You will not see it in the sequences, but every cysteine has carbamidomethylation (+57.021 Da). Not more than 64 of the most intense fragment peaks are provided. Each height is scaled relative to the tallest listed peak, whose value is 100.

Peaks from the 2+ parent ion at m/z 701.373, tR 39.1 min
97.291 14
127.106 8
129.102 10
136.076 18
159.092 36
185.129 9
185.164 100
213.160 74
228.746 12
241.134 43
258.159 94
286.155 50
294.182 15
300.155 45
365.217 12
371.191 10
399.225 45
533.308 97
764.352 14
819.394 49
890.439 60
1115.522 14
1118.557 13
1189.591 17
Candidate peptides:
- VLADIAGNDPAAFK: confident
Modifications: none
Cleavages seen: 8 of 13
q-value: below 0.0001
Protein's organism: Caulobacter vibrioides
Observed mass: 1400.731 Da
Fragment matches:
129.102	y(1)-H2O
185.129	internal LA
185.164	a(2)
213.160	b(2)
294.182	y(2)
300.155	internal LAD
365.217	y(3)
371.191	internal ADIA
399.225	b(4)
533.308	y(5)
819.394	y(8)
890.439	y(9)
1118.557	y(11)
1189.591	y(12)

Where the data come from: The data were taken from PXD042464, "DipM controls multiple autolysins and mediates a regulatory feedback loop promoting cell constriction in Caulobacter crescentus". Material from Caulobacter vibrioides was analysed. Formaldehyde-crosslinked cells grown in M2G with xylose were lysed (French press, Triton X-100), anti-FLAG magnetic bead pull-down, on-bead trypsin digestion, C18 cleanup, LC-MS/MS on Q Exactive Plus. Sample conditions: strain: NA1000 derivative; material: cells; extract: anti-FLAG co-immunoprecipitation after formaldehyde crosslinking. The proteins underwent trypsin digestion. Measured on Q Exactive Plus (HCD).